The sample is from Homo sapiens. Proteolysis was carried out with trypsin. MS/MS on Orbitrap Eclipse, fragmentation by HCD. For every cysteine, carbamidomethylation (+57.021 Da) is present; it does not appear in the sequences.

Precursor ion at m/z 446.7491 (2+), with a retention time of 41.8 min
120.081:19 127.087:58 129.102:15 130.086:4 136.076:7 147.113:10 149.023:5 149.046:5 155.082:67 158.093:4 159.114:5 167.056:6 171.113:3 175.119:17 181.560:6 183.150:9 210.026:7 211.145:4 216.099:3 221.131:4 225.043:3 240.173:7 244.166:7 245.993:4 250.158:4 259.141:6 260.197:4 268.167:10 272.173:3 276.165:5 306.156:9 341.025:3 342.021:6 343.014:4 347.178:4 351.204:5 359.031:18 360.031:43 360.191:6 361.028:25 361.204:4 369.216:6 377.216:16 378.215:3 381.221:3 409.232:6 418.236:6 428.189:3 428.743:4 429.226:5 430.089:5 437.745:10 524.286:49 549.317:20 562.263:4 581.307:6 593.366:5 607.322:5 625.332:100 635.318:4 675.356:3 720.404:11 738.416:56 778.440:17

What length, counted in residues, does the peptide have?
Peptide length = 8 residues.

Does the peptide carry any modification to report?
The answer is no.

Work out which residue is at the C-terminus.
Residue: arginine (R).

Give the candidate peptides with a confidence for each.
1. GPLTFTTR - almost certain, 99%

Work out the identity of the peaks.
175.119 y1, 276.165 y2, 377.216 y3, 524.286 y4, 625.332 y5, 738.416 y6, 418.236 y7^2+, 155.082 b2, 268.167 b3, 369.216 b4, 158.093 y1-NH3, 259.141 y2-NH3, 360.191 y3-NH3, 607.322 y5-H2O, 720.404 y6-H2O, 361.204 y6-NH3^2+, 409.232 y7-H2O^2+, 250.158 b3-H2O, 351.204 b4-H2O, 127.087 a2, 240.173 a3, 437.745 p-H2O^2+, 183.150 int. PL-CO, 211.145 int. PL, 120.081 Imm-F

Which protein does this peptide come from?
Myosin-14 (MYH14, Q7Z406), residues 1948 to 1955.

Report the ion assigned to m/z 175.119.
The peak at m/z 175.119 is the ion y1, which here means the last residue (R), charge 1+.

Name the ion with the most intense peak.
Ion: y5. m/z: 625.332. Corresponds to the last 5 residues (TFTTR), charge 1+.

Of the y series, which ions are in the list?
y1, y2, y3, y4, y5, y6 and y7.